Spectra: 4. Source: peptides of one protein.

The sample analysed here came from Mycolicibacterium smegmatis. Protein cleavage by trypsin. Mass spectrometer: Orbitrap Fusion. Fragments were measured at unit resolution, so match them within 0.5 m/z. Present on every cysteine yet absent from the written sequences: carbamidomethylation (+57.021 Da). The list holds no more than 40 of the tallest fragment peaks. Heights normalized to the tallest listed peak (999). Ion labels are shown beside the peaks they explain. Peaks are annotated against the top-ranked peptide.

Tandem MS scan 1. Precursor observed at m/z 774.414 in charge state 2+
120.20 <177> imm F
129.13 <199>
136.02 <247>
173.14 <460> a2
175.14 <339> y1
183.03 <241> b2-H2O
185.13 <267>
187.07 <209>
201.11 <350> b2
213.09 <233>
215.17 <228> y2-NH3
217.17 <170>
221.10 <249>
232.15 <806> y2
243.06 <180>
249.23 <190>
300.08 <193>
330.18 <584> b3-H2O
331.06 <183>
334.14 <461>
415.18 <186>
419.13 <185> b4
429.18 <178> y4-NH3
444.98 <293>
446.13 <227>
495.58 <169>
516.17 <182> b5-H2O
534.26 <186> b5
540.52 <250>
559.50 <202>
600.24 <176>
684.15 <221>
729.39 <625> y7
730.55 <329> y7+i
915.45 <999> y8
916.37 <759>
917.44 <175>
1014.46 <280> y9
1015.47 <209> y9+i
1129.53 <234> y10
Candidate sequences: {"VTFADVWGLLVDGR": "firm"}

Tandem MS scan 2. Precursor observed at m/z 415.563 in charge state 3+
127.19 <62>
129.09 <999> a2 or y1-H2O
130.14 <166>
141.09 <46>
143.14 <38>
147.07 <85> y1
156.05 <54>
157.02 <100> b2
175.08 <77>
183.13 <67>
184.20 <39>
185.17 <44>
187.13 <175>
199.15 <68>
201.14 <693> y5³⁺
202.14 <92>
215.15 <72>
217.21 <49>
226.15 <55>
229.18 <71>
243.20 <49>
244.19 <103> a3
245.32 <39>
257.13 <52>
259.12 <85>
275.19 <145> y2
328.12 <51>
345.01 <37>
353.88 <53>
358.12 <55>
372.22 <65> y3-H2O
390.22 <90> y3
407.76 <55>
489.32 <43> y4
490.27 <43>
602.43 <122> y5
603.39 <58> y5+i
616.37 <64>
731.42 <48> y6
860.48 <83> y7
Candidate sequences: {"GVDIEELVDKK": "firm"}

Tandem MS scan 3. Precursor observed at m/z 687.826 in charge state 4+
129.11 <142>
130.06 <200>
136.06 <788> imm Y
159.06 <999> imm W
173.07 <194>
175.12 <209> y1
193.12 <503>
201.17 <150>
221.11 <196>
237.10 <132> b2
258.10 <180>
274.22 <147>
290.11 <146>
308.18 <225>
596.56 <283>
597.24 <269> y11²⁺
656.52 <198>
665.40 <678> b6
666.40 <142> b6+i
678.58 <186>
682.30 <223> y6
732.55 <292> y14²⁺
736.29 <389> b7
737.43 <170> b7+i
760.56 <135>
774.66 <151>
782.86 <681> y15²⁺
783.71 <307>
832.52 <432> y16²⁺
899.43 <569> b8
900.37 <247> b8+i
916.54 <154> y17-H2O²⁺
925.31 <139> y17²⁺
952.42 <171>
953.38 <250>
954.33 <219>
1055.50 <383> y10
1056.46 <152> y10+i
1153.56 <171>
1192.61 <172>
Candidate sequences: {"HVEAIDAYWVTAAEHGMNASTFTAR": "firm"}

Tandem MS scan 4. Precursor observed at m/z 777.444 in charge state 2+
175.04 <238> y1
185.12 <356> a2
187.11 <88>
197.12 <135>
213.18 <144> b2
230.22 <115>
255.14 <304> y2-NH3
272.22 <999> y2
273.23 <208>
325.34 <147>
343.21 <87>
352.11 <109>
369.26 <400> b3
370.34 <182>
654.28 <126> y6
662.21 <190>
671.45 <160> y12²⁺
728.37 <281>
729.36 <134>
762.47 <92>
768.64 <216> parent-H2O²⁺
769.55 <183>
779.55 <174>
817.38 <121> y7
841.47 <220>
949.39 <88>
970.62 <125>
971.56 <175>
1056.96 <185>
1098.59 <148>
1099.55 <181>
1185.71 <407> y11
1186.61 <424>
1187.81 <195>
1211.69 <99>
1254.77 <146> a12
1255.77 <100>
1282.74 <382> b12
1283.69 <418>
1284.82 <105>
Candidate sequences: {"LVRPSAIYVGPEPR": "firm"}

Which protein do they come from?
citrate synthase (unknown stereospecificity) (MSMEG_5676, A0R421).

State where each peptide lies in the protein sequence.
GVDIEELVDKK (36-46), VTFADVWGLLVDGR (47-60), HVEAIDAYWVTAAEHGMNASTFTAR (162-186), LVRPSAIYVGPEPR (345-358).

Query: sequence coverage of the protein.
17% coverage, from 64 of 377 residues.